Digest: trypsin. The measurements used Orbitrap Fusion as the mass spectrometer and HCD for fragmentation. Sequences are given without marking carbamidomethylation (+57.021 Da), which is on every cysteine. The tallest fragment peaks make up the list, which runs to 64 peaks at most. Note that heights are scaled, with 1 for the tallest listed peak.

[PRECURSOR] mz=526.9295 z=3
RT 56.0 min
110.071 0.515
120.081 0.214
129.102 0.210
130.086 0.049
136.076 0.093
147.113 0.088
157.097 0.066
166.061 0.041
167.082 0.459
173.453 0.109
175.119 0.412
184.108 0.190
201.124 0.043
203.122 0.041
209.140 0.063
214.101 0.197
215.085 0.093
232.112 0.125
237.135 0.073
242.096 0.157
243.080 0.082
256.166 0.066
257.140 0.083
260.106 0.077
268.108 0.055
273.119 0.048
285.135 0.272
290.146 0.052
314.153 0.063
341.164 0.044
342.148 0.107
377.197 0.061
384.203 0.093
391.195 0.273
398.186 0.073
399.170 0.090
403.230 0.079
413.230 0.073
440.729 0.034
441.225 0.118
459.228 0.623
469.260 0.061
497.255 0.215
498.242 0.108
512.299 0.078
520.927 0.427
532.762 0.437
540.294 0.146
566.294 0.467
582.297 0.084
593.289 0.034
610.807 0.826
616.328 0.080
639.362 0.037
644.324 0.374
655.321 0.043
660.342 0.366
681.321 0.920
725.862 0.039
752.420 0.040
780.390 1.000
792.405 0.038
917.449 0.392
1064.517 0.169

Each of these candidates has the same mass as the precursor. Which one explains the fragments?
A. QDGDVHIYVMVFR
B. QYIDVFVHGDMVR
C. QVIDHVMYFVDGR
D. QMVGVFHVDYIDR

QMVGVFHVDYIDR (D). Matched ions (b and y): 2 for A, 4 for B, 2 for C and 16 for D.

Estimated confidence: 99%
Peak labels:
110.071 immonium H
120.081 immonium F
129.102 int. VG-CO
136.076 immonium Y
157.097 int. VG
175.119 y1
209.140 int. HV-CO
232.112 a2
237.135 int. HV
242.096 b2-H2O
243.080 b2-NH3
256.166 int. VGV
257.140 int. FH-CO
260.106 b2
273.119 y2-NH3
285.135 int. FH
290.146 y2
341.164 y5²⁺
342.148 b3-NH3
384.203 int. VFH
391.195 b7-H2O²⁺
398.186 b4-H2O
399.170 b4-NH3
403.230 y3
440.729 b8-H2O²⁺
441.225 b8-NH3²⁺
459.228 y7²⁺
497.255 b5-H2O
498.242 b5-NH3
520.927 precursor-H2O³⁺
532.762 y8²⁺
566.294 y4
582.297 y9²⁺
610.807 y10²⁺
644.324 b6-H2O
660.342 y11²⁺
681.321 y5
725.862 y12²⁺
780.390 y6
917.449 y7
1064.517 y8